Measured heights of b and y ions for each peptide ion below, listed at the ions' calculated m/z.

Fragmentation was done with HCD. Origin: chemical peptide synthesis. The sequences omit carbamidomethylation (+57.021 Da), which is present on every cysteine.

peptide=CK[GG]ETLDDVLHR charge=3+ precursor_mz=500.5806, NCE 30
peak 156.593 I=0.05 y2++
peak 175.119 I=0.25 y1
peak 213.135 I=0.14 y3++
peak 262.669 I=0.17 y4++
peak 312.178 I=0.48 y2
peak 317.137 I=0.02 b4++
peak 320.182 I=0.12 y5++
peak 373.679 I=0.03 b5++
peak 377.696 I=0.14 y6++
peak 403.176 I=0.09 b2
peak 425.262 I=1.00 y3
peak 431.192 I=0.07 b6++
peak 434.238 I=0.06 y7++
peak 484.762 I=0.07 y8++
peak 488.706 I=0.12 b7++
peak 524.330 I=0.29 y4
peak 532.218 I=0.11 b3
peak 549.283 I=0.10 y9++
peak 633.266 I=0.16 b4
peak 639.357 I=0.39 y5
peak 670.352 I=0.03 y10++
peak 746.350 I=0.10 b5
peak 754.384 I=0.55 y6
peak 861.377 I=0.07 b6
peak 867.468 I=0.06 y7
peak 968.516 I=0.03 y8
peak 976.404 I=0.24 b7
peak 1075.472 I=0.05 b8
peak 1097.559 I=0.02 y9

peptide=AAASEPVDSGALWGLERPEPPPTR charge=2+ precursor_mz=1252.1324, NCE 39
peak 143.081 I=0.09 b2
peak 175.119 I=0.22 y1
peak 214.119 I=0.06 b3
peak 301.151 I=0.04 b4
peak 373.219 I=0.04 y3
peak 430.193 I=0.03 b5
peak 470.272 I=0.09 y4
peak 527.246 I=0.07 b6
peak 567.325 I=1.00 y5
peak 717.878 I=0.02 y12++
peak 774.420 I=0.02 y13++
peak 793.420 I=0.15 y7
peak 838.449 I=0.02 y15++
peak 881.965 I=0.37 y16++
peak 949.521 I=0.02 y8
peak 1037.539 I=0.09 y19++
peak 1069.516 I=0.01 b12
peak 1248.670 I=0.01 y11
peak 1710.845 I=0.01 b17
peak 1936.940 I=0.03 b19

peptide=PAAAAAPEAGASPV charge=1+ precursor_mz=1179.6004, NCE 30
peak 169.097 I=0.09 b2
peak 215.139 I=0.19 y2
peak 240.134 I=0.30 b3
peak 302.171 I=0.07 y3
peak 311.171 I=0.48 b4
peak 382.208 I=0.79 b5
peak 453.246 I=0.93 b6
peak 501.267 I=0.09 y6
peak 679.341 I=0.19 b8
peak 727.362 I=1.00 y8
peak 750.378 I=0.21 b9
peak 798.399 I=0.15 y9
peak 807.400 I=0.15 b10
peak 878.437 I=0.17 b11
peak 965.469 I=0.31 b12

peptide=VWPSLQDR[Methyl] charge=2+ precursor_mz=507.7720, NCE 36
peak 189.135 I=0.21 y1
peak 286.155 I=0.10 b2
peak 304.162 I=0.02 y2
peak 365.198 I=0.19 y6++
peak 432.220 I=0.08 y3
peak 545.304 I=0.15 y4
peak 632.336 I=0.37 y5
peak 711.382 I=0.05 b6
peak 729.389 I=1.00 y6

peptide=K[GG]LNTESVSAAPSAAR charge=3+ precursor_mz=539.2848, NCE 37
peak 175.119 I=0.12 y1
peak 246.156 I=0.01 y2
peak 251.143 I=0.24 y5++
peak 286.661 I=0.02 y6++
peak 317.193 I=0.04 y3
peak 356.229 I=0.05 b2
peak 394.201 I=0.02 b6++
peak 404.225 I=0.20 y4
peak 470.272 I=0.06 b3
peak 487.251 I=0.02 b8++
peak 501.278 I=1.00 y5
peak 571.320 I=0.06 b4
peak 572.315 I=0.28 y6
peak 643.352 I=0.21 y7
peak 700.362 I=0.11 b5
peak 730.384 I=0.42 y8
peak 787.394 I=0.17 b6
peak 829.453 I=0.03 y9
peak 886.463 I=0.02 b7
peak 916.485 I=0.03 y10
peak 973.495 I=0.01 b8

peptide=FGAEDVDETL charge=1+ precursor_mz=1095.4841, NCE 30
peak 205.097 I=0.33 b2
peak 233.150 I=0.07 y2
peak 276.134 I=0.42 b3
peak 405.177 I=0.44 b4
peak 520.204 I=1.00 b5
peak 619.272 I=0.23 b6
peak 734.299 I=0.31 b7
peak 863.342 I=0.07 b8
peak 964.389 I=0.05 b9

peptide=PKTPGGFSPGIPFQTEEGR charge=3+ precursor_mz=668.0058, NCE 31
peak 175.119 I=0.06 y1
peak 226.155 I=0.10 b2
peak 232.140 I=0.11 y2
peak 327.203 I=0.09 b3
peak 361.183 I=0.08 y3
peak 386.703 I=0.03 b8++
peak 433.704 I=0.02 y7++
peak 435.229 I=0.02 b9++
peak 463.740 I=0.11 b10++
peak 481.277 I=0.01 b5
peak 482.230 I=0.92 y8++
peak 490.226 I=0.08 y4
peak 520.282 I=0.07 b11++
peak 538.298 I=0.01 b6
peak 538.772 I=0.03 y9++
peak 568.809 I=0.02 b12++
peak 591.273 I=0.29 y5
peak 615.809 I=0.05 y11++
peak 642.343 I=0.01 b13++
peak 685.367 I=0.09 b7
peak 719.332 I=0.37 y6
peak 772.399 I=0.11 b8
peak 866.400 I=0.28 y7
peak 926.473 I=0.29 b10
peak 963.453 I=1.00 y8
peak 1039.557 I=0.31 b11
peak 1133.559 I=0.03 y10
peak 1230.611 I=0.03 y11

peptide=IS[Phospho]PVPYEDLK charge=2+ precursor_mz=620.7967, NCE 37
peak 147.113 I=0.14 y1
peak 260.197 I=0.19 y2
peak 281.090 I=0.07 b2
peak 375.224 I=0.10 y3
peak 382.695 I=0.09 y6++
peak 504.266 I=0.09 y4
peak 564.255 I=0.01 y9++
peak 667.330 I=0.09 y5
peak 764.383 I=1.00 y6
peak 863.451 I=0.07 y7
peak 960.504 I=0.06 y8

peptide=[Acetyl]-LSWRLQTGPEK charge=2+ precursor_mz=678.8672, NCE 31
peak 147.113 I=1.00 y1
peak 243.134 I=0.11 b2
peak 276.155 I=0.10 y2
peak 373.208 I=0.88 y3
peak 413.732 I=0.02 b6++
peak 429.213 I=0.03 b3
peak 430.230 I=0.95 y4
peak 464.256 I=0.05 b7++
peak 464.764 I=0.05 y8++
peak 492.767 I=0.04 b8++
peak 531.277 I=0.68 y5
peak 541.293 I=0.03 b9++
peak 557.804 I=0.23 y9++
peak 585.314 I=0.39 b4
peak 601.320 I=0.83 y10++
peak 605.814 I=0.02 b10++
peak 659.336 I=0.16 y6
peak 698.398 I=0.26 b5
peak 772.420 I=0.26 y7
peak 826.457 I=0.67 b6
peak 927.505 I=0.41 b7
peak 928.521 I=0.26 y8
peak 984.526 I=0.98 b8
peak 1081.579 I=0.02 b9
peak 1114.600 I=0.08 y9
peak 1201.632 I=0.16 y10
peak 1210.621 I=0.68 b10

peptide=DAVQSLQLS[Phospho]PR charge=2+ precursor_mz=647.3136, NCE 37
peak 175.119 I=0.13 y1
peak 187.071 I=0.71 b2
peak 272.172 I=1.00 y2
peak 286.140 I=0.25 b3
peak 439.170 I=0.12 y3
peak 501.230 I=0.05 b5
peak 552.254 I=0.08 y4
peak 793.397 I=0.06 y6
peak 880.429 I=0.17 y7

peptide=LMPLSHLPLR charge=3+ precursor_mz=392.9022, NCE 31
peak 175.119 I=0.32 y1
peak 193.132 I=0.06 y3++
peak 245.132 I=0.12 b2
peak 249.674 I=0.01 y4++
peak 288.203 I=0.04 y2
peak 318.203 I=0.25 y5++
peak 361.719 I=0.35 y6++
peak 385.256 I=1.00 y3
peak 418.261 I=0.23 y7++
peak 466.787 I=0.56 y8++
peak 498.340 I=0.51 y4
peak 532.308 I=0.04 y9++
peak 635.399 I=0.34 y5
peak 722.431 I=0.92 y6
peak 835.515 I=0.27 y7
peak 932.568 I=0.03 y8

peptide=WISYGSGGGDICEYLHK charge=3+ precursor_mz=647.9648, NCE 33
peak 147.113 I=0.42 y1
peak 199.132 I=0.02 y3++
peak 284.172 I=0.87 y2
peak 300.171 I=0.66 b2
peak 387.203 I=0.20 b3
peak 397.256 I=0.38 y3
peak 425.200 I=0.13 y6++
peak 481.742 I=0.14 y7++
peak 539.255 I=0.04 y8++
peak 560.319 I=0.44 y4
peak 567.766 I=0.11 y9++
peak 596.277 I=0.15 y10++
peak 624.788 I=0.32 y11++
peak 668.304 I=0.36 y12++
peak 689.362 I=0.36 y5
peak 696.814 I=0.78 y13++
peak 778.346 I=0.30 y14++
peak 821.862 I=0.47 y15++
peak 849.392 I=1.00 y6
peak 878.404 I=0.05 y16++
peak 962.476 I=0.32 y7
peak 980.411 I=0.05 b10
peak 1077.503 I=0.16 y8
peak 1134.525 I=0.18 y9
peak 1191.546 I=0.26 y10
peak 1248.568 I=0.41 y11
peak 1335.600 I=0.15 y12
peak 1392.621 I=0.40 y13